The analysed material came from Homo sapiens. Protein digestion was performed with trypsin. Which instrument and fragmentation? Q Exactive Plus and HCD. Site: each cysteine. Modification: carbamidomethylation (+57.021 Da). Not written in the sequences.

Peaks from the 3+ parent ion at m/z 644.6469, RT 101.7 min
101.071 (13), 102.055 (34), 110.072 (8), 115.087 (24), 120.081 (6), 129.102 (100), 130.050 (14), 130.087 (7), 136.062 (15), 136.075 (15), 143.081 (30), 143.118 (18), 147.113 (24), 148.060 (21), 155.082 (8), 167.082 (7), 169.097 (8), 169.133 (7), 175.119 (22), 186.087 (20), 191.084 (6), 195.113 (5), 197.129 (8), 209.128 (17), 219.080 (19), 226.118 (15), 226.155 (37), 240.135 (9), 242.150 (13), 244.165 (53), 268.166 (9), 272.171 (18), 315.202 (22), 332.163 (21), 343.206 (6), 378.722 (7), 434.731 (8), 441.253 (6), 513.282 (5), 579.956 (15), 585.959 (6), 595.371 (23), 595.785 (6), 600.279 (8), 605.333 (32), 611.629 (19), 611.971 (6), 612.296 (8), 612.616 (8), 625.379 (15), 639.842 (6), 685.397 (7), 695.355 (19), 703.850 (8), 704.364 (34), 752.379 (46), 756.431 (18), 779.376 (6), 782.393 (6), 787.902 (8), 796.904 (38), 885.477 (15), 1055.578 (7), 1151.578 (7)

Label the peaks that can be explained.
m/z 147.113: y1
m/z 244.165: y2
m/z 315.202: y3
m/z 685.397: y7
m/z 343.206: y7^2
m/z 756.431: y8
m/z 378.722: y8^2
m/z 885.477: y9
m/z 1055.578: y11
m/z 605.333: y13^2
m/z 143.081: b2
m/z 242.150: b3
m/z 129.102: y1-H2O
m/z 130.087: y1-NH3
m/z 226.155: y2-H2O
m/z 434.731: y9-NH3^2
m/z 639.842: y14-H3PO4^2
m/z 704.364: y15-H3PO4^2
m/z 796.904: y17-H3PO4^2
m/z 115.087: a2
m/z 101.071: Q immonium
m/z 102.055: E immonium

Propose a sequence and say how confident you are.
- AAVGQES[Phospho]PGGLEAGNAKAPK	99%